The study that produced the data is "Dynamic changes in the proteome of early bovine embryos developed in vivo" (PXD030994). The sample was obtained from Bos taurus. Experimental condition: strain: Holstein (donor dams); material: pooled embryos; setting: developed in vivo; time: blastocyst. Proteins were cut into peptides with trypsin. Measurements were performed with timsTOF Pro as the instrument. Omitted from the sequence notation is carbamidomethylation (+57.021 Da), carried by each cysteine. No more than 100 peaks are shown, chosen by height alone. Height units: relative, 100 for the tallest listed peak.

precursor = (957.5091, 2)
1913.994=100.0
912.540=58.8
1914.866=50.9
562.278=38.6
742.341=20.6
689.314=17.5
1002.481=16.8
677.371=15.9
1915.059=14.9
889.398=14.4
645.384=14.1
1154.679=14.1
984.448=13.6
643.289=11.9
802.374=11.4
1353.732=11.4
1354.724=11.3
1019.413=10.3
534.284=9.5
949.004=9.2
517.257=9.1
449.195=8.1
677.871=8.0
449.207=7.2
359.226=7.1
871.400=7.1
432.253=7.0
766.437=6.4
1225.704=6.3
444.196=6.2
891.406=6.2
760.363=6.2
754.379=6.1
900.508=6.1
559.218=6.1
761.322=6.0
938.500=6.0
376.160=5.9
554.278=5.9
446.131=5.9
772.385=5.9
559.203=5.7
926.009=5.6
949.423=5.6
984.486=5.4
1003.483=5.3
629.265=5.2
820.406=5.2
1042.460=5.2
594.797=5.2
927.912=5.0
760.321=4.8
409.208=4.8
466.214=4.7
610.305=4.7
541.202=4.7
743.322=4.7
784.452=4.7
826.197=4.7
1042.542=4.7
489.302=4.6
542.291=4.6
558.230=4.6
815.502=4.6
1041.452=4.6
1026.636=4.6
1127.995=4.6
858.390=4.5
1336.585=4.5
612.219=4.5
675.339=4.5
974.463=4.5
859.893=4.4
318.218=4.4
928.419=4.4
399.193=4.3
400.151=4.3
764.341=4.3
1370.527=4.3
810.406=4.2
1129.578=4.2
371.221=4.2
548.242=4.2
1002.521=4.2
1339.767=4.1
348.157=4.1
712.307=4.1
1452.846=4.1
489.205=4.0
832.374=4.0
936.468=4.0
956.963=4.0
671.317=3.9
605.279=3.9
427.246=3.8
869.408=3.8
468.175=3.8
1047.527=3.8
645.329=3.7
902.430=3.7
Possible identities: {"SIM(ox)NGGLAEIPGLSINLAK": "90%"}
Modifications: oxidation on M3 | Precursor error: -13.3 ppm | Share of listed intensity explained: 27% | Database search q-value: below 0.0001
Identified fragments: b3 348.16, b4-H2O 444.20, b6-H2O 558.23, b6-NH3 559.22, y6 645.38, b7-H2O 671.32, b7 689.31, b8-H2O 742.34, b8-NH3 743.32, b8 760.36, y8 815.50, b9-H2O 871.40, b9 889.40, y9 912.54, p-NH3++ 949.00, b10-H2O 984.49, b10 1002.48, b10 isotope 1003.48, y11 1154.68, y12 1225.70, y15 1452.85